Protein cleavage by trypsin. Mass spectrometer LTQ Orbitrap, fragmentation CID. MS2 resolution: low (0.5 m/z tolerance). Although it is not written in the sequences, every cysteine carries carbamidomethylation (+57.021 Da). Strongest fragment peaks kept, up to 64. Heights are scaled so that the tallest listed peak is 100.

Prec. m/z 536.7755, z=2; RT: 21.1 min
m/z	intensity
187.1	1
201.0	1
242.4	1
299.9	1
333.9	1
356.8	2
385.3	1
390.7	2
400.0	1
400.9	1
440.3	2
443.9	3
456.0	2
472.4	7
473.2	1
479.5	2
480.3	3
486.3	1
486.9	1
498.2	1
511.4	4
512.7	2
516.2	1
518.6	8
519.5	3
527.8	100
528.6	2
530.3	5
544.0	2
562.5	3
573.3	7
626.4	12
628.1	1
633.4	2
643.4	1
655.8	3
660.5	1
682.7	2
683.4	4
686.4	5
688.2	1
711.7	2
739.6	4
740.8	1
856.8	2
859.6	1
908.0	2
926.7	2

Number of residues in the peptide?
10 residues long.

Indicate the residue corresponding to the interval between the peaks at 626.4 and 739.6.
The difference is 113.2, which corresponds to leucine or isoleucine (L/I), residue mass 113.1.

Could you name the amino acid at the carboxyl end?
Lysine, i.e. K.

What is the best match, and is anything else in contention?
EGFLDAHGVK, 0.99

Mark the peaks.
m/z 511.4: y5
m/z 626.4: y6
m/z 739.6: y7
m/z 443.9: y8 2+
m/z 472.4: y9 2+
m/z 562.5: b5
m/z 527.8: precursor-H2O 2+
m/z 740.8: y7 13C

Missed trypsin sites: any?
No site was missed.

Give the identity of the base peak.
m/z 527.8, ion precursor-H2O 2+, the whole peptide after loss of water.